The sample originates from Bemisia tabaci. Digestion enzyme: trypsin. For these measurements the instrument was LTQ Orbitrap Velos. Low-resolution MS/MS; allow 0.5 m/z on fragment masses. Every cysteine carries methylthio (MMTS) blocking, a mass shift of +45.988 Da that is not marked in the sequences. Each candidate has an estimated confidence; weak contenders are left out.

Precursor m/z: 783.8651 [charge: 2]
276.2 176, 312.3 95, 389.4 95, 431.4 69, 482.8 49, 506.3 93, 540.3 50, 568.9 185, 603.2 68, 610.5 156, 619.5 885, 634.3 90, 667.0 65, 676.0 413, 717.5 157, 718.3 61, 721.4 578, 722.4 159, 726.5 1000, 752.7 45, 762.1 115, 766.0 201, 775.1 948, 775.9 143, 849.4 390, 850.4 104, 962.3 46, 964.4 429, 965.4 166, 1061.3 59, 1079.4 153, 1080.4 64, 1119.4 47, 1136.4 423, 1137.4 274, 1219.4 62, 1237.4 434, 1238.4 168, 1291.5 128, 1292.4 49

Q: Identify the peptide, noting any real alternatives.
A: DTITGDDKSQTETR (almost certain, 99%)

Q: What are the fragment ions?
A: 276.2 is y2 | 482.8 is y8^2+ | 506.3 is y4 | 540.3 is y9^2+ | 568.9 is y10^2+ | 603.2 is b6 | 619.5 is y11^2+ | 634.3 is y5 | 676.0 is y12^2+ | 718.3 is b7 | 721.4 is y6 | 722.4 is y6 isotope | 726.5 is y13^2+ | 775.1 is parent-H2O^2+ | 849.4 is y7 | 850.4 is y7 isotope | 964.4 is y8 | 965.4 is y8 isotope | 1061.3 is b10 | 1079.4 is y9 | 1080.4 is y9 isotope | 1119.4 is y10-NH3 | 1136.4 is y10 | 1137.4 is y10 isotope | 1219.4 is y11-H2O | 1237.4 is y11 | 1238.4 is y11 isotope | 1291.5 is b12 | 1292.4 is b12 isotope

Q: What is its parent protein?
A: Cuticle protein (BEMITA_LOCUS4199, A0A9P0A5W6), residues 170 to 183.

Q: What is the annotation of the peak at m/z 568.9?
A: The peak at m/z 568.9 comes from y10^2+, that is, the last 10 residues (GDDKSQTETR), charge 2+.

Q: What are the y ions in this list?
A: y2, y4, y5, y6, y7, y8, y9, y10, y11, y12 and y13.

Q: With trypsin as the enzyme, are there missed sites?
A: No cut occurred after K8, so the count is 1.